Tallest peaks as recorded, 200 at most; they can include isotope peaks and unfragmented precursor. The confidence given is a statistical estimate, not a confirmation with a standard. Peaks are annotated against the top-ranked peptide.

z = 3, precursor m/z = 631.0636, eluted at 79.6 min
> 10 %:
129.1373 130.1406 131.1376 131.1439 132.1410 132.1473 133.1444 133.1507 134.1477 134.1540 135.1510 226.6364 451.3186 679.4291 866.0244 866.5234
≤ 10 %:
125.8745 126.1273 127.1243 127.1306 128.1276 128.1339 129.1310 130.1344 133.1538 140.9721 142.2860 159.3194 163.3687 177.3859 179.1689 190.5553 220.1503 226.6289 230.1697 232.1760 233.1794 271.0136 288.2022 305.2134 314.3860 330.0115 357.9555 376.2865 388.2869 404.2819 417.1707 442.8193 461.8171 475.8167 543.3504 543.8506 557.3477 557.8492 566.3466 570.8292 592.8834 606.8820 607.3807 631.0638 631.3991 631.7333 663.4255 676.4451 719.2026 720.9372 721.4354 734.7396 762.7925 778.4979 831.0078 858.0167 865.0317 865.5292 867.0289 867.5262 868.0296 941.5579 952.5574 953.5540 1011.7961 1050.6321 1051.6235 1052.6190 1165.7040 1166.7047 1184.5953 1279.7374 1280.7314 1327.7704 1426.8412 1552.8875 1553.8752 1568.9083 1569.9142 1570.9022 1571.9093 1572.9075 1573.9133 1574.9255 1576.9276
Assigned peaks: [(451.3186, "y1 +K(tmtpro)"), (566.3466, "y2 +D"), (679.4291, "y3 +I"), (778.4979, "y4 +V"), (941.5579, "y5 +Y"), (404.2819, "b1 +(tmtpro)-V"), (475.8167, "b3 2+ +K(tmtpro)N"), (557.3477, "b4 2+ +Y"), (606.8820, "b5 2+ +V"), (663.4255, "b6 2+ +I"), (720.9372, "b7 2+ +D"), (376.2865, "a1"), (631.0638, "precursor 3+"), (305.2134, "cleaved tag"), (126.1273, "reporter"), (127.1243, "reporter"), (127.1306, "reporter"), (128.1276, "reporter"), (128.1339, "reporter"), (129.1310, "reporter"), (129.1373, "reporter"), (130.1344, "reporter"), (130.1406, "reporter"), (131.1376, "reporter"), (131.1439, "reporter"), (132.1410, "reporter"), (132.1473, "reporter"), (133.1444, "reporter"), (133.1507, "reporter"), (133.1538, "reporter"), (134.1477, "reporter"), (134.1540, "reporter"), (135.1510, "reporter"), (557.8492, "b4 2+ M+1"), (607.3807, "b5 2+ M+1"), (631.3991, "precursor 3+ M+1"), (631.7333, "precursor 3+ M+2"), (721.4354, "b7 2+ M+1")]
First choice: (tmtpro)-VK(tmtpro)NYVIDK(tmtpro)
Probability correct: 0.99
Molecular formula: C69[13C]21H150N14[15N]6O22 | Monoisotopic mass: 1890.1760 Da | Error: -3.7 ppm | Matched intensity: 78% | Bond coverage: 6 of 7 | Taxon: Mus musculus | Measured neutral mass: 1890.169 Da | Residues whose order the peaks leave open: K2-N3

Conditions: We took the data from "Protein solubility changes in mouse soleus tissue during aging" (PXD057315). The analysed material came from Mus musculus. The sample: run type: fraction series; material: soleus muscle; fraction: 30. Cleaved with trypsin. Note that the data were acquired on Orbitrap Exploris 480 with HCD fragmentation.